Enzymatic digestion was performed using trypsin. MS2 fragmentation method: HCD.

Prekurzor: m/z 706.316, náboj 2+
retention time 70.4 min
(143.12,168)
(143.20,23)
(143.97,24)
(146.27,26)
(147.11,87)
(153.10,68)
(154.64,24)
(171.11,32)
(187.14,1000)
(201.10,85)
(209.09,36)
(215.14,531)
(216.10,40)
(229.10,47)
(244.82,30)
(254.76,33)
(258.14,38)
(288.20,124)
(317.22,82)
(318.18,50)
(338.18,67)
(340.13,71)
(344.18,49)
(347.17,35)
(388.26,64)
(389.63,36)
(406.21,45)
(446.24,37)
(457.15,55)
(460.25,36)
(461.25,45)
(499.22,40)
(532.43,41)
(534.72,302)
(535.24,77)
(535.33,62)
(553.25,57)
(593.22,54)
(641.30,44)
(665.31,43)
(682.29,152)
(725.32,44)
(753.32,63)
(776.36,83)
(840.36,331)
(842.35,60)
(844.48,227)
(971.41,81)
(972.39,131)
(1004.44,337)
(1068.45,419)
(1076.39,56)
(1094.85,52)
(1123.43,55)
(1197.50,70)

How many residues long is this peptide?
It contains 12 residues.

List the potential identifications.
#1 TLEPMSAEM[Oxidation]MQK | 0.90
#2 TLEPMSAEMM[Oxidation]QK | 0.10
The fragments leave the site open.

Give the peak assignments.
147.11 (y1), 406.21 (y3), 553.25 (y4), 682.29 (y5), 753.32 (y6), 840.36 (y7), 971.41 (y8), 1068.45 (y9), 534.72 (y9++), 1197.50 (y10), 215.14 (b2), 344.18 (b3), 258.14 (y2-NH3), 535.24 (y4-H2O), 776.36 (y7-CH4SO), 641.30 (b6-H2O), 187.14 (a2), 201.10 (internal PM-CO), 229.10 (internal PM)

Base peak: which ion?
m/z 187.14 is labelled a2, which refers to the first 2 residues (TL), charge 1+, minus CO.

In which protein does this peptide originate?
Uncharacterized protein (Bd2456, Q6MKE2, Bdellovibrio bacteriovorus), residues 304 to 315.